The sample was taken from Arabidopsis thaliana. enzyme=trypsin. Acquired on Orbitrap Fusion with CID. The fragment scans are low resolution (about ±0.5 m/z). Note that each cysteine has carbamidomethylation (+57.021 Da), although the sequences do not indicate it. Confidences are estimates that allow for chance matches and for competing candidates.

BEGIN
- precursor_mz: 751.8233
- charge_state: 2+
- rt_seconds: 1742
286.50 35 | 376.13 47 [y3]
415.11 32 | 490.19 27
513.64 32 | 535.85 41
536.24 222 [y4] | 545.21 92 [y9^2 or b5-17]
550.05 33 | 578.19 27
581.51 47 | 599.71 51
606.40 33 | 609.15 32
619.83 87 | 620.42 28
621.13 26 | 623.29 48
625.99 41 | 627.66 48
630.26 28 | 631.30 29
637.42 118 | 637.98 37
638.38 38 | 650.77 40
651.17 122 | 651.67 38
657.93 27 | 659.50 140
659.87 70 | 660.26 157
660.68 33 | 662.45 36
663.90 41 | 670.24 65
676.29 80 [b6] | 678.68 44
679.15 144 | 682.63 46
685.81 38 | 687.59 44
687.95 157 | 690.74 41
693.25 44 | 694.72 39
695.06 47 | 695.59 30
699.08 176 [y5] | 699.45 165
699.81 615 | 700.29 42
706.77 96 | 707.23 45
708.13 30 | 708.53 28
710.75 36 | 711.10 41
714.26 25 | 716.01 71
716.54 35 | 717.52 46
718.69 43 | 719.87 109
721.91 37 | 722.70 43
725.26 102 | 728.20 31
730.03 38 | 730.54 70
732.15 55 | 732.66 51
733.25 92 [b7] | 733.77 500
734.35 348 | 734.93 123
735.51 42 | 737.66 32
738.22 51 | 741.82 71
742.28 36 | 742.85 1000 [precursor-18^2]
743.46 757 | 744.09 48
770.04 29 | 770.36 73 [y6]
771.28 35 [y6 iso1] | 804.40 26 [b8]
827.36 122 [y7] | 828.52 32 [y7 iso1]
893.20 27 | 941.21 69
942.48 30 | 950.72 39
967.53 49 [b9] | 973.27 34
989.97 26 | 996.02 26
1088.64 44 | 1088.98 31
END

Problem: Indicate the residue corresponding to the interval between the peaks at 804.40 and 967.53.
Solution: Observed 163.13, residue mass 163.06, matched to tyrosine (Y).

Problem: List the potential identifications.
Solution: ALTEM(+15.99)NGAYCSNR, secure

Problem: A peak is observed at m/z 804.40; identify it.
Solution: The signal at m/z 804.40 corresponds to b8, namely the first 8 residues (ALTEMNGA), charge 1+.

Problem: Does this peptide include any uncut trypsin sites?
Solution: None.

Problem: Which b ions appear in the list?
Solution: b6, b7, b8 and b9.

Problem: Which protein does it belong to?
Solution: Polyadenylate-binding protein RBP47B (RBP47B, Q0WW84), residues 260 to 272 (not unique: other genes encoding it, 1).